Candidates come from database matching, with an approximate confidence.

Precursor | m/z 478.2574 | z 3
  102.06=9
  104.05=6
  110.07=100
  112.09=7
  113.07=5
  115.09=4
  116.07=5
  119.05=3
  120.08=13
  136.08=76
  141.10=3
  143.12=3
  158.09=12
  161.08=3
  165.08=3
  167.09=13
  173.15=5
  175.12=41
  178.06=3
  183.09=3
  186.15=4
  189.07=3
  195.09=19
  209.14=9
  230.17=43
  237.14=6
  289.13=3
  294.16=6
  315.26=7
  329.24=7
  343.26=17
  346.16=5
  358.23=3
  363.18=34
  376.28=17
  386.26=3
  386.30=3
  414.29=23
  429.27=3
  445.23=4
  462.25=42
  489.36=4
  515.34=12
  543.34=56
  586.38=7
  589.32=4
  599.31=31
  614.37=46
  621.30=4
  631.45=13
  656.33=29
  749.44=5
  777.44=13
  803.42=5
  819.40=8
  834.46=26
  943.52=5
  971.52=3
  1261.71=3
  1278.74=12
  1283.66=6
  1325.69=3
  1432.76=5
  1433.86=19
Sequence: [TMT6plex]-LAEAYGHVGMR
Assignment confidence: high
Not ruled out: none
Chemical formula: C60[13C]4H102N17[15N]O17S | Calculated mass: 1431.7496 Da | Precursor mass error: +0.6 ppm | Cleavages seen: 9 of 10 | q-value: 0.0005 | Residues whose order the peaks leave open: G9-M10
Identified fragments: 102.06 -> imm(E), 104.05 -> imm(M), 110.07 -> imm(H), 112.09 -> imm(R-NH3), 136.08 -> imm(Y), 158.09 -> y1-NH3+, 161.08 -> int(GM-CO), 167.09 -> int(GH-CO), 175.12 -> y1+, 189.07 -> int(GM), 195.09 -> int(GH), 209.14 -> int(HV-CO), 230.17 -> tag ion, 237.14 -> int(HV), 289.13 -> y2-NH3+, 294.16 -> int(GHV), 315.26 -> a1+, 343.26 -> b1+, 346.16 -> y3-NH3+, 363.18 -> y3+, 386.30 -> a2+, 414.29 -> b2+, 445.23 -> y4-NH3+, 462.25 -> y4+, 515.34 -> a3+, 543.34 -> b3+, 586.38 -> a4+, 599.31 -> y5+, 614.37 -> b4+, 656.33 -> y6+, 749.44 -> a5+, 777.44 -> b5+, 819.40 -> y7+, 834.46 -> b6+, 943.52 -> a7+, 971.52 -> b7+, 1432.76 -> precursor+

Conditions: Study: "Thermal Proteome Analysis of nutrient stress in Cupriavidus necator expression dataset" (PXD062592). The biological material was derived from Cupriavidus necator H16. Conditions of this sample: strain: H16; material: cells. The protease used was trypsin. Acquired on Q Exactive. The peak lists were processed by MaxQuant, which moves fragments of known charge to their 1+ m/z.